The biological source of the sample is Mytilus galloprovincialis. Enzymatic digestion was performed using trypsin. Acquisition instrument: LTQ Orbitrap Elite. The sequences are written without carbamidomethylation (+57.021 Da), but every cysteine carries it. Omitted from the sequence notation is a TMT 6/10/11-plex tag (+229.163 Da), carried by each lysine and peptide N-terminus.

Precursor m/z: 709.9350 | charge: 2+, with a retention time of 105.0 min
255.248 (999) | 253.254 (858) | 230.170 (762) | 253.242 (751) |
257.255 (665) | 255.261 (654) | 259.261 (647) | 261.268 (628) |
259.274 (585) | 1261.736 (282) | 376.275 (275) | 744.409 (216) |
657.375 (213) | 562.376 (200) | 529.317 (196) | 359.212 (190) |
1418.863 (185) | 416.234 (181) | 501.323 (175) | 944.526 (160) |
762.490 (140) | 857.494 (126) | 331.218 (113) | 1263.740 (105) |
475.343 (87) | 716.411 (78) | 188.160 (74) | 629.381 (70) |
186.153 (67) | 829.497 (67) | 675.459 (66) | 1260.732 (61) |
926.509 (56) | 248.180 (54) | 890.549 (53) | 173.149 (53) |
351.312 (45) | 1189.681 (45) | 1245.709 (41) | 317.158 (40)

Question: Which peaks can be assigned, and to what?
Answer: 230.170 = whole tag | 331.218 = a1 | 359.212 = b1 | 376.275 = y1 | 416.234 = b2 | 475.343 = y2 | 501.323 = a3 | 529.317 = b3 | 562.376 = y3 | 629.381 = a4 | 657.375 = b4 | 675.459 = y4 | 716.411 = a5 | 744.409 = b5 | 762.490 = y5 | 829.497 = a6 | 857.494 = b6 | 890.549 = y6 | 926.509 = b7-H2O | 944.526 = b7 | 1418.863 = precursor

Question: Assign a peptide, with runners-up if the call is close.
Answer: EGLQSLSVK, probability 0.99

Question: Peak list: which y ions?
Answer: y1, y2, y3, y4, y5 and y6.